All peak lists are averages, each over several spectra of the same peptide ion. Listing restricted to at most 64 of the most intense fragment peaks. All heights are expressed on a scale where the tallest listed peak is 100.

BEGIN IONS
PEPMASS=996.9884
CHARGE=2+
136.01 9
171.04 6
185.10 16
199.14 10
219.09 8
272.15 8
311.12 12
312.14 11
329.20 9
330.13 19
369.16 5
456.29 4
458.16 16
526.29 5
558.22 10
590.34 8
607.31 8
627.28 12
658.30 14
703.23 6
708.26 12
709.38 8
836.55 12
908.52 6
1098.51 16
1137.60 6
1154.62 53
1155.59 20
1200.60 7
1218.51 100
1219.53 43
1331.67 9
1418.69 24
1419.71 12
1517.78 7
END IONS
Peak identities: 607.31 y(5)+ | 708.26 y(6)+ +T | 836.55 y(7)+ +Q | 1218.51 y(11)+ | 1331.67 y(12)+ +L | 1418.69 y(13)+ +S | 1517.78 y(14)+ +V | 590.34 y(5)-NH3+ | 1200.60 y(11)-H2O+ | 329.20 b(3)-H2O+ | 330.13 b(3)-NH3+ | 458.16 b(4)-H2O+ | 558.22 b(5)-NH3+ | 1219.53 y(11)+ M+1 | 1419.71 y(13)+ M+1
Interpretation: QAFEVSLPDVAQTQM[+15.9949]QGK, highly likely
PTMs: oxidation on M15 | Formula: C85H137N23O30S | Cleavages seen: 7 of 17 | Source protein: FACT complex subunit SSRP1 (SSRP1, Q9LEF5) | Taxon: Zea mays | Order not fixed by the main ion series: Q1-E4, P8-A11, Q14-K18

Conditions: Origin (species): Zea mays. Fragmented using HCD. Expect fragment mass errors of up to 0.5 m/z.